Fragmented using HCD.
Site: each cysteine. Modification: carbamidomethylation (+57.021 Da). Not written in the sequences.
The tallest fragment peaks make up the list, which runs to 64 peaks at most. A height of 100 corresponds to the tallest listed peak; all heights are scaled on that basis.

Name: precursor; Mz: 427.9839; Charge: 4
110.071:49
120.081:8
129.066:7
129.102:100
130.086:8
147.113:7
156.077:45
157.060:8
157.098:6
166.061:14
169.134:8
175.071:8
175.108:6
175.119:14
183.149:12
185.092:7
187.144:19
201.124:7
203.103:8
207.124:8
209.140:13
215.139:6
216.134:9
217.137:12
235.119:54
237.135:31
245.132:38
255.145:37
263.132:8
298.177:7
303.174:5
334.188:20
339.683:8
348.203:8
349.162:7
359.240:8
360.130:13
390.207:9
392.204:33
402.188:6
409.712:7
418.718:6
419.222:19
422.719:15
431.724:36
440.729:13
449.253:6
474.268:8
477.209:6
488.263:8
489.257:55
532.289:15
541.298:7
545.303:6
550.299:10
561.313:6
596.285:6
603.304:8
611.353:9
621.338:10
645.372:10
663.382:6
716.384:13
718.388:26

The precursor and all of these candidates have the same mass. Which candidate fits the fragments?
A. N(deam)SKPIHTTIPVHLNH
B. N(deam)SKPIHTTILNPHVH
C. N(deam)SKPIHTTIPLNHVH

B, which is N(deam)SKPIHTTILNPHVH. The matched b and y ions number 6 for A, 11 for B and 8 for C.

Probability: 99%
Interpreted peaks: 156.077 [y1], 255.145 [y2], 392.204 [y3], 489.257 [y4], 245.132 [y4++], 603.304 [y5], 716.384 [y6], 541.298 [b5], 339.683 [b6++], 390.207 [b7++], 440.729 [b8++], 237.135 [y2-H2O], 431.724 [b8-H2O++], 488.263 [b9-H2O++], 545.303 [b10-NH3++], 175.071 [a2], 334.188 [int. PHV], 348.203 [int. PIH], 349.162 [int. NPH], 449.253 [int. PIHT], 550.299 [int. PIHTT], 663.382 [int. PIHTTI], 110.071 [imm. H]